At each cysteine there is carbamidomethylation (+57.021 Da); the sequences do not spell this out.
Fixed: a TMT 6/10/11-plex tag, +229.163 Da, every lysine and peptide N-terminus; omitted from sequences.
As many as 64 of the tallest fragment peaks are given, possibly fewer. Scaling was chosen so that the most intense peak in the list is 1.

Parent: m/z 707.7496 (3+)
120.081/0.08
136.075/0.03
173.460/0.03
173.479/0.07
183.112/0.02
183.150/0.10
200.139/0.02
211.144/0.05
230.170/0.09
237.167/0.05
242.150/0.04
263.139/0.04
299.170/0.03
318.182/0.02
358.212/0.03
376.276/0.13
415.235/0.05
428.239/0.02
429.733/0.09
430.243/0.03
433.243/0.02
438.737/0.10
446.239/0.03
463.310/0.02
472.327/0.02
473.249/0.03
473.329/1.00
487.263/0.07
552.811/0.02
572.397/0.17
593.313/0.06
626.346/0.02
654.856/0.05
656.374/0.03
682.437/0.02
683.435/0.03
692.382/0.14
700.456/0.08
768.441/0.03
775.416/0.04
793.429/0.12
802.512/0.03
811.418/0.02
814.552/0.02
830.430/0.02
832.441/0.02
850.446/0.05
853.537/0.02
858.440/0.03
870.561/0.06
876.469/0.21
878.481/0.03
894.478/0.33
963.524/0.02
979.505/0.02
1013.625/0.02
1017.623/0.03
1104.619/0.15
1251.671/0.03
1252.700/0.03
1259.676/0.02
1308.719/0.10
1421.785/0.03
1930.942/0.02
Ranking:
- AEYVTTPIFGLQVPK [99%]
Mods: only the fixed ones; Calculated monoisotopic mass: 2120.2287 Da; Precursor error: -0.8 ppm; Matched intensity: 74%; Backbone bonds with an ion: 10 of 14; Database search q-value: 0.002; Organism: Chlamydomonas reinhardtii; Order not shown by the fragments: A1-Y3, P7-I8, G10-L11
Peak annotations: y1 = 376.276, y2 = 473.329, y2++ = 237.167, y3 = 572.397, y4 = 700.456, y6 = 870.561, y7 = 1017.623, b3 = 593.313, b4 = 692.382, b5 = 793.429, b6 = 894.478, b8 = 1104.619, b9 = 1251.671, b11 = 1421.785, y4-NH3 = 683.435, y6-NH3 = 853.537, b5-H2O = 775.416, b6-H2O = 876.469, int(PI-CO) = 183.150, int(PI) = 211.144, int(LQ) = 242.150, int(YV) = 263.139, int(GLQ) = 299.170, int(IFG) = 318.182, int(PIF) = 358.212, int(PIFG) = 415.235, int(FGLQ) = 446.239, int(PIFGLQ) = 656.374, Imm-F = 120.081, Imm-Y = 136.075, tag ion = 230.170

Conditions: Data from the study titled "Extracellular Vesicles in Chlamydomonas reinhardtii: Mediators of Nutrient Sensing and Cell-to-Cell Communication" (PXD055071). Derived from Chlamydomonas reinhardtii. The enzyme used for digestion was trypsin. Tandem mass spectra were obtained on Orbitrap Fusion by means of HCD fragmentation.